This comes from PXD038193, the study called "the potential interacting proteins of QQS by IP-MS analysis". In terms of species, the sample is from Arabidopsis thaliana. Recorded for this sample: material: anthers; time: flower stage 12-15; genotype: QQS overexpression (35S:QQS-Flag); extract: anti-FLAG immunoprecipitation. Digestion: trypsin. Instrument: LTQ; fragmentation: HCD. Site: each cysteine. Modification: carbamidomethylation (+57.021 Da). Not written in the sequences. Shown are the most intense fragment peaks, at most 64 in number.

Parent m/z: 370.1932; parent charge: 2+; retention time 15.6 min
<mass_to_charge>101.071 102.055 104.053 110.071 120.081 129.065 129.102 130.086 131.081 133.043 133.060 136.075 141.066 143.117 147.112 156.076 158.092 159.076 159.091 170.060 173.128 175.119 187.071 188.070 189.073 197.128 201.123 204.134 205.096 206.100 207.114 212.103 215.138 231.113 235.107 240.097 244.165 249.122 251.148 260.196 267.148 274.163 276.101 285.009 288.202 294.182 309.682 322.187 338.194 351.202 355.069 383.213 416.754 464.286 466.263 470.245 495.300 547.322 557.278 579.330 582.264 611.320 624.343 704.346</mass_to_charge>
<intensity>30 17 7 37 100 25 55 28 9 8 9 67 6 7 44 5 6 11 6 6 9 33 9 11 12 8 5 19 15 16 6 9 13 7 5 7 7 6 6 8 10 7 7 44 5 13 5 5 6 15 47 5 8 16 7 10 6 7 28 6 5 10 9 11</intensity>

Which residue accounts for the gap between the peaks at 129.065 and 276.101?
It works out to 147.036, which fits methionine (M) with oxidation (residue mass 147.035).

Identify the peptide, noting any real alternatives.
GAM(ox)LFGK (prob. 98%)

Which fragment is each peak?
a2 at 101.071, M immonium at 104.053, F immonium at 120.081, b2 at 129.065, y1-H2O at 129.102, y1-NH3 at 130.086, y1 at 147.112, y2 at 204.134, b3-CH4SO at 212.103, b3 at 276.101, parent-CH4SO(2+) at 338.194, y3 at 351.202, y4 at 464.286, y5-CH4SO at 547.322, y5 at 611.320